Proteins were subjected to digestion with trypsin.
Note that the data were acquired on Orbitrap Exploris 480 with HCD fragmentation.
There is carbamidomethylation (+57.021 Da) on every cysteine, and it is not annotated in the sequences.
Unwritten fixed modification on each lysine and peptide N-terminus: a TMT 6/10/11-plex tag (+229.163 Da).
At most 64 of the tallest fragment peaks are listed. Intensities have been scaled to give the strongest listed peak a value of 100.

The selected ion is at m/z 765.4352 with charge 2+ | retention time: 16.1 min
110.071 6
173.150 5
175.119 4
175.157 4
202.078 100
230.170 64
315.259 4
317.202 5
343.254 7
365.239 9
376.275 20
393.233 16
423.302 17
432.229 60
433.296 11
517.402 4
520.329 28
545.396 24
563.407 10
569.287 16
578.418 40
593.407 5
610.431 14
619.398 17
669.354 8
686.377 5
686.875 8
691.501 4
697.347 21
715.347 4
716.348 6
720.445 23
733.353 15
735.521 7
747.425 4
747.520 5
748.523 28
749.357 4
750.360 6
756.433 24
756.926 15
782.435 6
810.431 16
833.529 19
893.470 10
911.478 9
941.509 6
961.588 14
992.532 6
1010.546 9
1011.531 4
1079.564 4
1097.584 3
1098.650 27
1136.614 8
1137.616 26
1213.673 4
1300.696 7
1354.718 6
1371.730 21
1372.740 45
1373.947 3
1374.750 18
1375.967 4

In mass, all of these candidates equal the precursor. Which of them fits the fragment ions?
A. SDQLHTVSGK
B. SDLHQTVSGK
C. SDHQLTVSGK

The answer is C. Match counts for b and y ions: 13 for A, 13 for B and 17 for C.

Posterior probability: 99%
Interpreted peaks: Imm-H = 110.071, whole tag = 230.170, b1 = 317.202, y1 = 376.275, b2 = 432.229, y2 = 433.296, y3 = 520.329, b3 = 569.287, y4 = 619.398, a4 = 669.354, b4 = 697.347, y5 = 720.445, prec-H2O^2 = 756.433, prec-NH3^2 = 756.926, a5 = 782.435, b5 = 810.431, y6 = 833.529, b6-H2O = 893.470, b6 = 911.478, y7 = 961.588, b7-H2O = 992.532, b7 = 1010.546, b8-H2O = 1079.564, b8 = 1097.584, y8 = 1098.650, y9 = 1213.673